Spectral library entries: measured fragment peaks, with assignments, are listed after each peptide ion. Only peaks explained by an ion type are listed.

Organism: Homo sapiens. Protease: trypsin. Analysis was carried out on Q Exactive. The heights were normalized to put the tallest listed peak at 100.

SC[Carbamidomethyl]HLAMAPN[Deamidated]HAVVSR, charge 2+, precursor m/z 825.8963
175.119 <70> = y1
251.150 <7> = int HL
385.129 <67> = b3
498.212 <44> = b4
569.247 <50> = b5
668.383 <66> = y6
700.285 <11> = b6
771.327 <27> = b7
880.463 <79> = y8
951.500 <32> = y9
1082.540 <49> = y10
1153.575 <100> = y11
1266.654 <41> = y12
Posterior probability: 98%